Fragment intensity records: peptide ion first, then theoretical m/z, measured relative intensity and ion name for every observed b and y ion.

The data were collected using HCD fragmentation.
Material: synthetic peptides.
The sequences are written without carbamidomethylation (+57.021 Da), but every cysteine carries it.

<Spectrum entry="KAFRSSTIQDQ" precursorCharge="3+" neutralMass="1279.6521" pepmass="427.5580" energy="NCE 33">
<peak_mz>147.076 200.139 262.103 295.674 339.190 347.208 389.714 390.162 446.256 503.309 510.285 567.799 590.341 677.373 778.421 891.505</peak_mz>
<RelativeIntensity>0.57 0.06 0.24 0.01 0.04 0.02 0.89 0.02 1.00 0.06 0.34 0.68 0.02 0.07 0.34 0.31</RelativeIntensity>
<ion>"y1" "b2" "y2" "b5 2+" "b6 2+" "b3" "b7 2+" "y3" "b8 2+" "b4" "b9 2+" "b10 2+" "b5" "b6" "b7" "b8"</ion>
</Spectrum>

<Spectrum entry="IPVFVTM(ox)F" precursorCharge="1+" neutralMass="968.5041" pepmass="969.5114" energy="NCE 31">
<peak_mz>211.144 310.213 313.122 414.169 457.281 556.349 856.427</peak_mz>
<RelativeIntensity>0.35 0.57 0.41 0.79 1.00 0.66 0.33</RelativeIntensity>
<ion>"b2" "b3" "y2" "y3" "b4" "b5" "y7"</ion>
</Spectrum>

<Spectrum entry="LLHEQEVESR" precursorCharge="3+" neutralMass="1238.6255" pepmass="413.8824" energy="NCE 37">
<peak_mz>175.119 262.151 364.234 391.194 490.262 493.277 507.236 619.305 621.336 747.363 750.378 876.406</peak_mz>
<RelativeIntensity>0.48 0.71 0.35 1.00 0.41 0.15 0.06 0.12 0.14 0.08 0.08 0.16</RelativeIntensity>
<ion>"y1" "y2" "b3" "y3" "y4" "b4" "y8 2+" "y5" "b5" "y6" "b6" "y7"</ion>
</Spectrum>

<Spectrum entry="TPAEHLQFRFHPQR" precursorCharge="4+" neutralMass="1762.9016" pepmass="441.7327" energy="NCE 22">
<peak_mz>175.119 199.108 200.619 268.627 399.187 400.230 410.228 455.567 455.914 494.267 498.929 522.608 536.246 554.959 558.297 614.317 614.839 682.847 683.368 684.358 747.889 783.408</peak_mz>
<RelativeIntensity>0.01 0.05 0.13 0.01 0.02 0.06 0.07 0.03 0.12 0.04 0.07 0.70 0.02 1.00 0.10 0.01 0.05 0.05 0.07 0.01 0.03 0.02</RelativeIntensity>
<ion>"y1" "b2" "y3 2+" "b5 2+" "b4" "y3" "y9 3+" "b11 3+" "y10 3+" "y7 2+" "y11 3+" "y12 3+" "b5" "y13 3+" "y8 2+" "b10 2+" "y9 2+" "b11 2+" "y10 2+" "y5" "y11 2+" "y12 2+"</ion>
</Spectrum>

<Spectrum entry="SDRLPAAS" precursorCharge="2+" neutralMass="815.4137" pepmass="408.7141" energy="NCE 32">
<peak_mz>106.050 177.087 236.629 285.156 320.674 345.177 356.193 359.167 458.261 472.251 569.304 640.341 711.378 729.389</peak_mz>
<RelativeIntensity>0.54 0.21 0.02 0.18 0.09 0.05 0.04 0.30 0.07 0.38 0.05 1.00 0.39 0.02</RelativeIntensity>
<ion>"y1" "y2" "b4 2+" "b5 2+" "b6 2+" "y4" "b7 2+" "b3" "y5" "b4" "b5" "b6" "b7" "y7"</ion>
</Spectrum>

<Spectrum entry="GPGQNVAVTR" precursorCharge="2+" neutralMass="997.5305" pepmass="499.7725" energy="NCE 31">
<peak_mz>155.081 175.119 212.103 276.167 340.162 375.235 446.272 471.262 545.341 553.273 624.310 659.383 787.442 844.464</peak_mz>
<RelativeIntensity>0.39 0.25 0.19 0.29 0.23 0.22 0.89 0.46 0.46 0.09 0.03 1.00 0.20 0.90</RelativeIntensity>
<ion>"b2" "y1" "b3" "y2" "b4" "y3" "y4" "y9 2+" "y5" "b6" "b7" "y6" "y7" "y8"</ion>
</Spectrum>

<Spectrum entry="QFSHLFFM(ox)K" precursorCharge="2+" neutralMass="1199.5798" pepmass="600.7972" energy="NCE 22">
<peak_mz>147.113 276.134 294.148 363.166 419.718 441.217 463.234 500.225 527.744 536.768 588.285 613.309 701.369 760.378 838.428 907.446 925.460 1054.481 1072.528</peak_mz>
<RelativeIntensity>0.36 0.51 0.29 0.18 0.22 0.42 0.42 0.06 0.19 0.25 0.80 0.24 0.42 0.20 0.37 0.22 1.00 0.31 0.08</RelativeIntensity>
<ion>"y1" "b2" "y2" "b3" "y6 2+" "y3" "y7 2+" "b4" "b8 2+" "y8 2+" "y4" "b5" "y5" "b6" "y6" "b7" "y7" "b8" "y8"</ion>
</Spectrum>

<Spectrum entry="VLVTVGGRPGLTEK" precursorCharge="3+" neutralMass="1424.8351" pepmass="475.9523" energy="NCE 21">
<peak_mz>213.160 312.228 413.276 457.756 507.291 557.814 607.349 663.891</peak_mz>
<RelativeIntensity>0.27 0.03 0.01 0.09 0.09 0.36 1.00 0.13</RelativeIntensity>
<ion>"b2" "b3" "b4" "y9 2+" "y10 2+" "y11 2+" "y12 2+" "y13 2+"</ion>
</Spectrum>

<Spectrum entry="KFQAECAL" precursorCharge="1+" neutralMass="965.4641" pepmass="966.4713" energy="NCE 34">
<peak_mz>132.102 203.139 276.171 363.170 404.229 475.266 492.212 563.249 604.309 691.308 764.340 835.377 838.376</peak_mz>
<RelativeIntensity>0.02 0.08 0.36 0.33 1.00 0.81 0.05 0.06 0.92 0.13 0.49 0.53 0.06</RelativeIntensity>
<ion>"y1" "y2" "b2" "y3" "b3" "b4" "y4" "y5" "b5" "y6" "b6" "b7" "y7"</ion>
</Spectrum>

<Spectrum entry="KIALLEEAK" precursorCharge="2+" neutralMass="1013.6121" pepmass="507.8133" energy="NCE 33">
<peak_mz>147.113 218.150 242.186 313.223 347.193 426.307 476.235 539.392 589.319 702.403 773.440 797.477 868.514 886.524</peak_mz>
<RelativeIntensity>0.24 0.22 0.09 0.04 0.12 0.03 0.14 0.01 0.22 0.20 1.00 0.08 0.04 0.37</RelativeIntensity>
<ion>"y1" "y2" "b2" "b3" "y3" "b4" "y4" "b5" "y5" "y6" "y7" "b7" "b8" "y8"</ion>
</Spectrum>

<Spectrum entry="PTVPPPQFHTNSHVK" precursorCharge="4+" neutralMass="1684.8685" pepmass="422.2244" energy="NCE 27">
<peak_mz>147.113 199.108 246.181 298.176 395.229 411.714 431.223 463.574 485.249 492.282 501.264 584.315 597.804 646.331 685.363 694.857 822.422 969.490</peak_mz>
<RelativeIntensity>0.18 0.07 0.04 0.32 0.62 0.07 0.03 0.16 0.17 0.10 0.03 0.04 1.00 0.22 0.13 0.03 0.15 0.15</RelativeIntensity>
<ion>"y1" "b2" "y2" "b3" "b4" "y7 2+" "y11 3+" "y12 3+" "y8 2+" "b5" "b9 2+" "y5" "y10 2+" "y11 2+" "y6" "y12 2+" "y7" "y8"</ion>
</Spectrum>

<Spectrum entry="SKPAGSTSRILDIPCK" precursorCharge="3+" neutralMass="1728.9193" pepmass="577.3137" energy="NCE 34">
<peak_mz>147.113 157.097 216.134 307.143 313.187 315.166 404.196 517.280 601.832 607.330 632.307 645.348 673.858 709.377 712.399 716.357 745.391 757.903 1014.576 1101.609 1289.688 1346.710 1417.747</peak_mz>
<RelativeIntensity>0.21 0.03 0.36 0.21 0.04 0.02 1.00 0.47 0.02 0.01 0.05 0.04 0.33 0.35 0.02 0.02 0.02 1.00 0.09 0.01 0.01 0.03 0.02</RelativeIntensity>
<ion>"y1" "b3 2+" "b2" "y2" "b3" "b7 2+" "y3" "y4" "y10 2+" "b12 2+" "y5" "y11 2+" "y12 2+" "y13 2+" "b14 2+" "b8" "y6" "y14 2+" "y8" "y9" "y11" "y12" "y13"</ion>
</Spectrum>